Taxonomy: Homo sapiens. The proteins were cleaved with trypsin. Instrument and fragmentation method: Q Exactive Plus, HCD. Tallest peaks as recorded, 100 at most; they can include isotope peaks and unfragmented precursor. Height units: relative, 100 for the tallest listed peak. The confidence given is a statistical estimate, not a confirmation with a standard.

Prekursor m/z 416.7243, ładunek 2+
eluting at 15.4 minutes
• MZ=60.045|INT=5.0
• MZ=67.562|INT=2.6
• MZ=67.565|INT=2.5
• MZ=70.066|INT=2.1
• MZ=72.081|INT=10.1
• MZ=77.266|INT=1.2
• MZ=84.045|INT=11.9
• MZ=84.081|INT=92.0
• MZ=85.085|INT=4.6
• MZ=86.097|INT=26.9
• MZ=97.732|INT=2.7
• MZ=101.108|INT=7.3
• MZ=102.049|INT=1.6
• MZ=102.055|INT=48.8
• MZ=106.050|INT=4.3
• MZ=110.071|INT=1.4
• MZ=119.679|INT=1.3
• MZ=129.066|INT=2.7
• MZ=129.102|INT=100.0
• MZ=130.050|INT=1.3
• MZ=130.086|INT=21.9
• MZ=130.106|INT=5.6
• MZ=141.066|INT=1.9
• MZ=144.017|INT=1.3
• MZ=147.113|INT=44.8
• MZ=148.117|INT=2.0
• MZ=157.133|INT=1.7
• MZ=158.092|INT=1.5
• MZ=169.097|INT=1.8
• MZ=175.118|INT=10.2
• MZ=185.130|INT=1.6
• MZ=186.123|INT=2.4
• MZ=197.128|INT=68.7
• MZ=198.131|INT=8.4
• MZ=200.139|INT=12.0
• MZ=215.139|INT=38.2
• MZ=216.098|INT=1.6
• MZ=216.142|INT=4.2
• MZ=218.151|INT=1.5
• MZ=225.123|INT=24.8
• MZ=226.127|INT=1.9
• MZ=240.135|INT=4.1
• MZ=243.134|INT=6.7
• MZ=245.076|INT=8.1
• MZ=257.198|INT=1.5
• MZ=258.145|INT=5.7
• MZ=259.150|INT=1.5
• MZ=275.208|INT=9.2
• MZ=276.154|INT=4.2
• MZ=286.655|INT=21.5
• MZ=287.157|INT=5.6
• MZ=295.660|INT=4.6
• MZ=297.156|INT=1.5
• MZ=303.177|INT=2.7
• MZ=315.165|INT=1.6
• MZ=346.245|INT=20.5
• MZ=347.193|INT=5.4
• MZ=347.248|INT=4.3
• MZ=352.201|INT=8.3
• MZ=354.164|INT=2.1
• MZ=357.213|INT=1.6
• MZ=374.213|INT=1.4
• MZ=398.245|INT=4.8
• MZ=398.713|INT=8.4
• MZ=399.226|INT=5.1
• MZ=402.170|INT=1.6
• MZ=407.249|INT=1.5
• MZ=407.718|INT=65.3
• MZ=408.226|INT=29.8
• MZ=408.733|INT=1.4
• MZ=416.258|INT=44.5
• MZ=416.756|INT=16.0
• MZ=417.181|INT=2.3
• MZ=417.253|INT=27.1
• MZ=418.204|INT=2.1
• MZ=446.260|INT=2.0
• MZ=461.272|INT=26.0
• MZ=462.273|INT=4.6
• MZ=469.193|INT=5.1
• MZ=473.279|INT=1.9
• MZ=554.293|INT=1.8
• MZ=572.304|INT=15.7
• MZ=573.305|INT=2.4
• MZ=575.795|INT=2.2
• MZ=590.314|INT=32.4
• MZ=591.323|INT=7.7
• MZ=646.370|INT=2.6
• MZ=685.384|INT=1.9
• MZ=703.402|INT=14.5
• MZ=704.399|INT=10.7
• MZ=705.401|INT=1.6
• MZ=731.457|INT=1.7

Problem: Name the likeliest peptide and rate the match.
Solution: ELEDAKK - very strong

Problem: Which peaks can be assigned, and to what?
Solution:
  147.11 y1
  275.21 y2
  346.25 y3
  461.27 y4
  590.31 y5
  295.66 y5++
  703.40 y6
  352.20 y6++
  243.13 b2
  129.10 y1-H2O
  130.09 y1-NH3
  257.20 y2-H2O
  572.30 y5-H2O
  286.66 y5-H2O++
  685.38 y6-H2O
  225.12 b2-H2O
  354.16 b3-H2O
  469.19 b4-H2O
  102.06 a1
  215.14 a2
  407.72 parent-H2O++
  200.14 internal AK
  245.08 internal ED
  315.17 internal DAK
  84.05 imm E-H2O
  84.08 imm K-NH3
  86.10 imm L/I
  101.11 imm K
  85.09 imm K-NH3 13C
  130.11 y1-H2O 13C
  148.12 y1 13C
  216.14 a2 13C
  226.13 b2-H2O 13C
  287.16 y5-H2O++ 13C
  347.25 y3 13C
  462.27 y4 13C
  573.31 y5-H2O 13C
  591.32 y5 13C
  704.40 y6 13C
  705.40 y6 13C2